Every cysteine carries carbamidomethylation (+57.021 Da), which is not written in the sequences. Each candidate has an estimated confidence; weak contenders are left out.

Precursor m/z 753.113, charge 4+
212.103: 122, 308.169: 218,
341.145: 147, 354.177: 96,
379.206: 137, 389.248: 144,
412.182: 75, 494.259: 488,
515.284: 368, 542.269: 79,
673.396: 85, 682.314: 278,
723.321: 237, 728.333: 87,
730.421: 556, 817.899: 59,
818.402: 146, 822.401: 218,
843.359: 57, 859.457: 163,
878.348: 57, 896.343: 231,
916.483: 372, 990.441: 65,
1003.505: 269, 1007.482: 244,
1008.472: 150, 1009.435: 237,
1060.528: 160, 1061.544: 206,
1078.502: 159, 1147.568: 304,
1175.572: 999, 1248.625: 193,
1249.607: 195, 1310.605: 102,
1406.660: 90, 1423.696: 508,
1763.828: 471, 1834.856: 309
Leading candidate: VAHAYADDKPGANLPNEAPAGQVNDPSYK
Probability correct: 99%
Molecular formula: C131H197N37O45
Calculated mass: 3008.4264 Da
Explained intensity: 57%
From protein: Histone chaperone domain-containing protein (SMACR_04537, A0A8S8ZJ92)
Precursor neutral mass: 3008.423 Da
Stretches of unproven order: V1-H3, A6-D7, K9-N13, P15-N16, G21-Q22, N24-D25, P26-K29
Annotated peaks:
ion	m/z
internal PN	212.103
b3	308.169
internal PNE	341.145
internal PAGQ	354.177
b4	379.206
internal PNEA	412.182
y4	494.259
b5	542.269
y6	723.321
b7	728.333
b16 2+	817.899
y7	822.401
b8	843.359
y9-NH3	990.441
y9	1007.482
y10	1078.502
y11	1175.572
b25-H2O 2+	1249.607
b13	1310.605
b14-NH3	1406.660
b14	1423.696
b17	1763.828
b18	1834.856
Looks chimeric with: FM[+15.9949]RDDNTLTSGSGEGGQVTLR, charge 3, m/z 753.02; its peaks: y3 389.248, y6 673.396, y7 730.421, y8 859.457, y9 916.483, b8 1009.435, y11 1060.528, y12 1147.568

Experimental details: The sample is from Sordaria macrospora. Peptides were produced with trypsin as the protease.